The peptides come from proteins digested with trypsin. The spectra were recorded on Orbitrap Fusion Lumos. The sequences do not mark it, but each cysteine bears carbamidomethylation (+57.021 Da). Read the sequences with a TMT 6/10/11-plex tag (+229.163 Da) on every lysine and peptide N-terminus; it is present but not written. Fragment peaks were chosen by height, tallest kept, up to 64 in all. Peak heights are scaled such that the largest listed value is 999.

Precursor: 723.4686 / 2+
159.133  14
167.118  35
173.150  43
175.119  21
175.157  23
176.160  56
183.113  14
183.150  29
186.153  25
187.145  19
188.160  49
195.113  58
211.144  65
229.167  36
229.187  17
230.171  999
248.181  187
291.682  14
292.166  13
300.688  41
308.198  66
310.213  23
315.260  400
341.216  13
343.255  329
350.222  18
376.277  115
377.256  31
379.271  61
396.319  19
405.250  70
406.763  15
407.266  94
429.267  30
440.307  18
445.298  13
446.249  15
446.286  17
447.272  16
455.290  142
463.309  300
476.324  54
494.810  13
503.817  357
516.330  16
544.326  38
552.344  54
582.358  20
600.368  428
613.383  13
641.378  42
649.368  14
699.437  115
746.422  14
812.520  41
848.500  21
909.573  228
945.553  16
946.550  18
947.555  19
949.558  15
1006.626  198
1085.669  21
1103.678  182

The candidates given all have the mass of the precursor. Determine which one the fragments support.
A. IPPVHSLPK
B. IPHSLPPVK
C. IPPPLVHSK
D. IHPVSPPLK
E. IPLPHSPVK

IPPPLVHSK, choice C. Compare the matched b and y ions: 9 for A, 7 for B, 15 for C, 4 for D and 8 for E.

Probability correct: 0.99
Peaks accounted for: 167.118 -> internal PP-CO | 183.150 -> internal PL-CO | 195.113 -> internal PP | 211.144 -> internal PL | 230.171 -> whole tag | 292.166 -> internal PPP | 308.198 -> internal PPL | 310.213 -> internal PLV | 315.260 -> a(1) | 341.216 -> y(4)-H2O 2+ | 343.255 -> b(1) | 350.222 -> y(4) 2+ | 376.277 -> y(1) | 405.250 -> internal PPPL | 406.763 -> y(5) 2+ | 407.266 -> internal PPLV | 440.307 -> b(2) | 445.298 -> y(2)-H2O | 446.286 -> y(2)-NH3 | 447.272 -> internal PLVH | 455.290 -> y(6) 2+ | 463.309 -> y(2) | 494.810 -> y(7)-H2O 2+ | 503.817 -> y(7) 2+ | 544.326 -> internal PPLVH | 552.344 -> y(8) 2+ | 582.358 -> y(3)-H2O | 600.368 -> y(3) | 641.378 -> internal PPPLVH | 699.437 -> y(4) | 812.520 -> y(5) | 909.573 -> y(6) | 1006.626 -> y(7) | 1085.669 -> y(8)-H2O | 1103.678 -> y(8)